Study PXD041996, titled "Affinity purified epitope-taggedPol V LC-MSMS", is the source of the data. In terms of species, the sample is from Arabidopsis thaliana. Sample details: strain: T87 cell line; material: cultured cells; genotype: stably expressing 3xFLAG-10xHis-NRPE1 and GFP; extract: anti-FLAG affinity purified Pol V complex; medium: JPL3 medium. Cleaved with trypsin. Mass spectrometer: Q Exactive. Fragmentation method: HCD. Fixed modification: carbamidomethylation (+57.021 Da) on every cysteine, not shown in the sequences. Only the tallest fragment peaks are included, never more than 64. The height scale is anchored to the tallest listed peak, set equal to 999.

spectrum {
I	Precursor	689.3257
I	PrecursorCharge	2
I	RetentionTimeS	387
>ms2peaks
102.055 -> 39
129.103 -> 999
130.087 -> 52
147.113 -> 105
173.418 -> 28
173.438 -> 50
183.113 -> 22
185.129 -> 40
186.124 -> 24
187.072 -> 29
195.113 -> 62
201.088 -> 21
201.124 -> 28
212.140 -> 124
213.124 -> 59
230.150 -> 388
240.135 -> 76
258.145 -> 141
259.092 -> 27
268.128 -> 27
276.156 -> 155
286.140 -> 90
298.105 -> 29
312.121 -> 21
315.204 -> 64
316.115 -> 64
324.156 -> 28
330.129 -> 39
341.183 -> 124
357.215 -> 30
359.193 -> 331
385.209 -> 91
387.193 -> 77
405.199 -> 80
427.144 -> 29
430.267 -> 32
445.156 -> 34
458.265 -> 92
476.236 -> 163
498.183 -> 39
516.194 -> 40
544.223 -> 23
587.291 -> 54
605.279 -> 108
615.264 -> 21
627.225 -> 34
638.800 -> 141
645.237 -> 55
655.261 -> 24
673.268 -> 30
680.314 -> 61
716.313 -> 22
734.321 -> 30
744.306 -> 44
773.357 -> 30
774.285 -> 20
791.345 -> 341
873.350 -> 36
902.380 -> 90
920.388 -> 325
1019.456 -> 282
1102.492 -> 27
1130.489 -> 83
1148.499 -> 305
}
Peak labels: 147.113 [y1 +K], 276.156 [y2 +E], 405.199 [y3 +E], 476.236 [y4 +A], 605.279 [y5 +E], 734.321 [y6 +E], 791.345 [y7 +G], 920.388 [y8 +E], 1019.456 [y9 +V], 1148.499 [y10 +E], 638.800 [y11++ +K], 230.150 [b2 +TK], 359.193 [b3 +E], 458.265 [b4 +V], 1102.492 [b10], 129.103 [y1-H2O], 130.087 [y1-NH3], 258.145 [y2-H2O], 716.313 [y6-H2O], 902.380 [y8-H2O], 1130.489 [y10-H2O], 212.140 [b2-H2O], 213.124 [b2-NH3], 341.183 [b3-H2O], 430.267 [a4], 680.314 [parent-H2O++], 187.072 [EG internal], 201.088 [EA internal], 259.092 [EE internal], 268.128 [VEG-H2O internal], 286.140 [VEG internal], 298.105 [EGE-H2O internal], 312.121 [EEA-H2O internal], 316.115 [EGE internal], 330.129 [EEA internal], 357.215 [KEV internal], 445.156 [EGEE internal], 102.055 [imm E]
Candidate: TKEVEGEEAEEK
ID confidence: firm
Modifications: none
Formula: C56H92N14O26
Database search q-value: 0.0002